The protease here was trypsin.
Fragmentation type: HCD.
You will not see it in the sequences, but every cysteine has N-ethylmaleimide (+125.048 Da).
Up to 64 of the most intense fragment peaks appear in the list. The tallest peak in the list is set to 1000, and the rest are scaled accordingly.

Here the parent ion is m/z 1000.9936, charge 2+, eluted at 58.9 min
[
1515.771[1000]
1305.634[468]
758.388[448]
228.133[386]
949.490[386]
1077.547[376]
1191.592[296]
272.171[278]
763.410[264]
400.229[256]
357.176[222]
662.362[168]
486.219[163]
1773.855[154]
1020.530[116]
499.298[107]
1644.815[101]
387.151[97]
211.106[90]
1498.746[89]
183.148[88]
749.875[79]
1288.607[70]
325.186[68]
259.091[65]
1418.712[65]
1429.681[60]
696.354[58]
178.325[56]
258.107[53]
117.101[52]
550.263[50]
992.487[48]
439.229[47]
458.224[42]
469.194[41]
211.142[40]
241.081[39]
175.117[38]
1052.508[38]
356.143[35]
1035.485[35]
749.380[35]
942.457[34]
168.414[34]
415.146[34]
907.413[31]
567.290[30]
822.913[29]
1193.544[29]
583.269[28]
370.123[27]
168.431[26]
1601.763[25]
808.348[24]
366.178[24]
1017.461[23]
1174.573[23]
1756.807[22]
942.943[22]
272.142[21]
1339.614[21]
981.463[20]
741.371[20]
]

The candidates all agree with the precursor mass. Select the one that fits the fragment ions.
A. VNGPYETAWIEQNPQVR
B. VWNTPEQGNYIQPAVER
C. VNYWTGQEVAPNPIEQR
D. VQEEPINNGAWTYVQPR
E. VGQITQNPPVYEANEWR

The answer is D, VQEEPINNGAWTYVQPR. Matched b and y ions: 2 for A, 2 for B, 1 for C, 26 for D and 1 for E.

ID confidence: 0.99
Marked peaks: y1 (175.117) | y2 (272.171) | y3 (400.229) | y4 (499.298) | y5 (662.362) | y6 (763.410) | y7 (949.490) | y8 (1020.530) | y9 (1077.547) | y10 (1191.592) | y11 (1305.634) | y12 (1418.712) | y13 (1515.771) | y13++ (758.388) | y14 (1644.815) | y14++ (822.913) | y15 (1773.855) | b2 (228.133) | b3 (357.176) | b4 (486.219) | b5 (583.269) | b6 (696.354) | b9 (981.463) | b10 (1052.508) | b12 (1339.614) | b14 (1601.763) | y10-NH3 (1174.573) | y11-NH3 (1288.607) | y13-NH3 (1498.746) | y13-H2O++ (749.380) | y13-NH3++ (749.875) | y15-NH3 (1756.807) | y16-H2O++ (942.457) | y16-NH3++ (942.943) | b2-NH3 (211.106) | b4-NH3 (469.194) | b8-NH3 (907.413) | b10-NH3 (1035.485) | a4 (458.224) | precursor-NH3++ (992.487) | PI-CO internal (183.148) | PI internal (211.142) | EE-H2O internal (241.081) | QE internal (258.107) | EE internal (259.091) | PIN internal (325.186) | EEP internal (356.143) | QEE internal (387.151) | PINN internal (439.229) | WTYV internal (550.263) | PINNGA internal (567.290)